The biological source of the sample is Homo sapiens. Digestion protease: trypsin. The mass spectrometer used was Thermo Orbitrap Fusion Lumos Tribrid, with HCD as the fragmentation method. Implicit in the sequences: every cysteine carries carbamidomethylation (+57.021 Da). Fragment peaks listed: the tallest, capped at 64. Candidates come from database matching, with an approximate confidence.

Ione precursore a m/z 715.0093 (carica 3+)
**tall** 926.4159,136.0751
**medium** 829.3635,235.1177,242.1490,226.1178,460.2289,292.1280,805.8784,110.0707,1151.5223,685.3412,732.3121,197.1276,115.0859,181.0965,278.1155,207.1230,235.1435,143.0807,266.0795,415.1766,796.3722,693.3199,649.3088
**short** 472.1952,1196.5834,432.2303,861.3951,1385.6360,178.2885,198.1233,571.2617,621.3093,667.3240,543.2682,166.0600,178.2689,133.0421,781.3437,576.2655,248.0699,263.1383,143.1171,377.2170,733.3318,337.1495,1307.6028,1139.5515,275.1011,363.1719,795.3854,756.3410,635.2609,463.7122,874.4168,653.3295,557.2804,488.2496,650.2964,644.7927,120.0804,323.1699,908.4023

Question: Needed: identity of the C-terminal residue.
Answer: V = valine.

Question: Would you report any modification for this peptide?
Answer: The answer is no.

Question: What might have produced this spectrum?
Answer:
  AAVYQPQPHPQPPPYGHCV | 0.99

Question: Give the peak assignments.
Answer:
926.4159  y8
136.0751  imm Y
829.3635  y7
235.1177  int. PH
242.1490  b3
226.1178  int. QP
460.2289  int. PQPH
292.1280  int. YQ
805.8784  y14 2+
110.0707  imm H
1151.5223  y10
685.3412  int. PQPHPQ
732.3121  y6
115.0859  a2
278.1155  y2
207.1230  int. PH-CO
235.1435  int. VY-CO
143.0807  b2
415.1766  y3
693.3199  y12 2+
649.3088  int. PPPYGH
472.1952  y4
861.3951  y15-NH3 2+
1385.6360  y12
198.1233  int. QP-CO
133.0421  imm C(cam)
576.2655  y10 2+
263.1383  int. VY
635.2609  y5
463.7122  y8 2+
557.2804  int. PQPHP
488.2496  int. VYQP
644.7927  y11 2+
323.1699  int. PQP

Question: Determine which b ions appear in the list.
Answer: b2 and b3.

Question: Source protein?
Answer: Fibronectin (FN1, P02751), residues 291 to 309.

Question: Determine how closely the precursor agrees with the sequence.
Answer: The m/z calculates to 715.0108, so the error is -2.1 ppm.

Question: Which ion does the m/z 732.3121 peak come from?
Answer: Ion: y6. m/z: 732.3121. Corresponds to the last 6 residues (PYGHCV), charge 1+.